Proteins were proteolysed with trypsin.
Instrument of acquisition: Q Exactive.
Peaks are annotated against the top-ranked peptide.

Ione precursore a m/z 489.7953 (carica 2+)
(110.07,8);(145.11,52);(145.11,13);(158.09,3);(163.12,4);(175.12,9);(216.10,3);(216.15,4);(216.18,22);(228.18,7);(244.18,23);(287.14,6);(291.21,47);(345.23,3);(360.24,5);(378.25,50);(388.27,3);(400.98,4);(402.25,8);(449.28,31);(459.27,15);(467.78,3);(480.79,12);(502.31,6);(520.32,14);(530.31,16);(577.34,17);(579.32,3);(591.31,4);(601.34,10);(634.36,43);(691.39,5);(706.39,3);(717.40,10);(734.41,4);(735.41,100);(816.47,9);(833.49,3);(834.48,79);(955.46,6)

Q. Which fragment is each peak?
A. 145.11 -> tag ion | 216.10 -> internal TGG | 216.18 -> a1 | 244.18 -> b1 | 287.14 -> internal TGGA | 291.21 -> y1 | 345.23 -> b2 | 360.24 -> y2-H2O | 378.25 -> y2 | 402.25 -> b3 | 449.28 -> y3 | 459.27 -> b4 | 480.79 -> parent-H2O^2 | 502.31 -> y4-H2O | 520.32 -> y4 | 530.31 -> b5 | 577.34 -> y5 | 601.34 -> b6 | 634.36 -> y6 | 717.40 -> y7-H2O | 735.41 -> y7

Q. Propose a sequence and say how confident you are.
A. [iTRAQ4plex]-VTGGAASK[iTRAQ4plex]
Conf.: confident
Alternatives: none close

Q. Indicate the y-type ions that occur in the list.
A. y1, y2, y3, y4, y5, y6 and y7.

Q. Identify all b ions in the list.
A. b1, b2, b3, b4, b5 and b6.